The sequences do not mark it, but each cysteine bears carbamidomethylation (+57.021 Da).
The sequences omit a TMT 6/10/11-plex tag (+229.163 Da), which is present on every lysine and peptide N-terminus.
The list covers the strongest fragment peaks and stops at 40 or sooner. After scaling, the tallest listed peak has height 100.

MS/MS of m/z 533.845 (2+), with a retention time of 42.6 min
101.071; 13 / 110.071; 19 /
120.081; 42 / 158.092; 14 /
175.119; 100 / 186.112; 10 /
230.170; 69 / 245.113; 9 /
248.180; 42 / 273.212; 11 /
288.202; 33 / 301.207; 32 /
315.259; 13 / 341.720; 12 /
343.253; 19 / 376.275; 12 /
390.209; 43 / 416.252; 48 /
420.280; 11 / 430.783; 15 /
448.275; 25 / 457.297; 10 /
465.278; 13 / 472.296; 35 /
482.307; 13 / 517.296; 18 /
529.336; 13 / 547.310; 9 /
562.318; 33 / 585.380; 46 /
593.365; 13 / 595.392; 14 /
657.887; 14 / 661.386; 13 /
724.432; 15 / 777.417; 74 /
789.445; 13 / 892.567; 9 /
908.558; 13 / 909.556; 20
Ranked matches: {"LEIPPLR": "25%", "IELPPLR": "25%", "IEIPPLR": "20%", "LELPPLR": "20%"}
These differ only by I and L, which have the same mass.
Marked peaks, assuming the first:
158.092: y1-17
175.119: y1
230.170: tag ion
288.202: y2
315.259: a1
343.253: b1
465.278: y4-17
472.296: b2
482.307: y4
585.380: b3
595.392: y5
724.432: y6
892.567: b6

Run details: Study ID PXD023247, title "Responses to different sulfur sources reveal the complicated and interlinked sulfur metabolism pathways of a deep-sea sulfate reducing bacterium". The biological source of the sample is Oceanidesulfovibrio marinus. Proteins were proteolysed with trypsin. Instrument: Q Exactive Plus; fragmentation: HCD.